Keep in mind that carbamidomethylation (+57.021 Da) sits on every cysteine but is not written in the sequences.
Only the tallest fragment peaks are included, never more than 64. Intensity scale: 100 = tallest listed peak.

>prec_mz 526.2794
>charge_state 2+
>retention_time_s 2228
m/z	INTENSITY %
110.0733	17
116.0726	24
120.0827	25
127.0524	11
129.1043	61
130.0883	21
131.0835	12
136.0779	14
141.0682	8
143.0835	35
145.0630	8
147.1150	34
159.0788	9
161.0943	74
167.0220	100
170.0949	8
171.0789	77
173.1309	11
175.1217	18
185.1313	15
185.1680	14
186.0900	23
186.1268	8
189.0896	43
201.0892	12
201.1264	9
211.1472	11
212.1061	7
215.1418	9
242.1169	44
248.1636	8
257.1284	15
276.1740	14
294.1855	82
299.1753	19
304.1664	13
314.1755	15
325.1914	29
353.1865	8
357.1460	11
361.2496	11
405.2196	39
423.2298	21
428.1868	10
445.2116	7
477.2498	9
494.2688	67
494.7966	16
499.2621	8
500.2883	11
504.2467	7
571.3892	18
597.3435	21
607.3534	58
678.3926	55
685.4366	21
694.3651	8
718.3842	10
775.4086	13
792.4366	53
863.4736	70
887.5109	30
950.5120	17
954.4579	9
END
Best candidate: TSANALAEFK
Confidence in the match: 0.99
Close rivals: nothing close
Elemental formula: C46H74N12O16
Calculated monoisotopic mass: 1050.5346 Da
Precursor mass error: +9.2 ppm
Intensity explained: 65%
Bond coverage: 9 of 9
Protein: Protein FAM43A (FAM43A, Q8N2R8)
Taxon: Homo sapiens
Neutral mass: 1050.544 Da
Fragment annotation: y2 = 294.19; b2-H2O = 171.08; a2 = 161.09; y8 = 863.47; y4 = 494.27; y1-H2O = 129.10; y5 = 607.35; y6 = 678.39; y7 = 792.44; b3-H2O = 242.12; b2 = 189.09; y3-H2O = 405.22; y1 = 147.12; immonium F = 120.08; int. AN = 186.09; y3 = 423.23; y1-NH3 = 130.09; int. NAL = 299.18; y9 = 950.51; int. AL = 185.13; int. ANA = 257.13; int. LAE = 314.18; y2-H2O = 276.17; y7-NH3 = 775.41; int. SA-CO = 131.08; int. AE = 201.09; b4-NH3 = 357.15; b5-NH3 = 428.19; int. SA = 159.08; int. SA-H2O = 141.07; b5 = 445.21

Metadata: The analysed material came from Homo sapiens. The method of fragmentation was HCD.